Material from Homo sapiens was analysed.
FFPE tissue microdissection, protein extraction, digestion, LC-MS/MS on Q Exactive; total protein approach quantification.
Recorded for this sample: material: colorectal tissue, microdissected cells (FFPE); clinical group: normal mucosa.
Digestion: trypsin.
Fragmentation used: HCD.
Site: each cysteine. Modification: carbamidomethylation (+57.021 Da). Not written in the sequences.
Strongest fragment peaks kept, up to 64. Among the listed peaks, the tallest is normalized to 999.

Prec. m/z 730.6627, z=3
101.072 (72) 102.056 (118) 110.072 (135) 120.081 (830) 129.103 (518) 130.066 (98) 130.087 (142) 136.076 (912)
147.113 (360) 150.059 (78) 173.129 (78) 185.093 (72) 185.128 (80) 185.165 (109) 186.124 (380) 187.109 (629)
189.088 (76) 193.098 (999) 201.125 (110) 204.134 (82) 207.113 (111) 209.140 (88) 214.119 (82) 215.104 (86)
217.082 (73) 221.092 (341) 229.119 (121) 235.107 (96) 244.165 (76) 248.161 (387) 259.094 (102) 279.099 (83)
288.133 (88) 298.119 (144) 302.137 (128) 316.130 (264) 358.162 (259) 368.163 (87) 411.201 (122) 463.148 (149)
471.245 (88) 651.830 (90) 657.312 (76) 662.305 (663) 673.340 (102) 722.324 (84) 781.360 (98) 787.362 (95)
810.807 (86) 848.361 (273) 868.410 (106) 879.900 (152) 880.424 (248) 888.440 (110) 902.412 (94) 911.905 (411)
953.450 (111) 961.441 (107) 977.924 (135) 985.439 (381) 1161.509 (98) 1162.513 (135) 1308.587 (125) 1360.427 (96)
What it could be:
  GYFSEEM[+15.9949]NRVLADPSDDTK | fairly confident
Molecular formula: C92H140N24O36S
Precursor mass error: +3.6 ppm
Matched intensity: 58%
Bonds covered: 8 of 18
Protein match: Plectin (PLEC, Q15149)
Location: 3629-3647
Organism: Homo sapiens
Precursor neutral mass: 2188.966 Da
Order taken from the database: G1-Y2, E5-V10, A12-D13, P14-D17
Fragment assignments: 102.06 -> imm. E, 120.08 -> imm. F, 129.10 -> y1-H2O, 130.09 -> y1-NH3, 136.08 -> imm. Y, 147.11 -> y1, 185.09 -> int. PS, 185.13 -> int. LA, 189.09 -> int. SE-CO, 193.10 -> a2, 207.11 -> int. FS-CO, 217.08 -> int. SE, 221.09 -> b2, 235.11 -> int. FS, 248.16 -> y2, 259.09 -> int. EE, 368.16 -> b3, 657.31 -> y12-NH3²⁺, 662.31 -> y6, 848.36 -> y8, 868.41 -> y15²⁺, 911.91 -> y16²⁺, 953.45 -> y17-CH4SO²⁺, 961.44 -> y9, 985.44 -> y17²⁺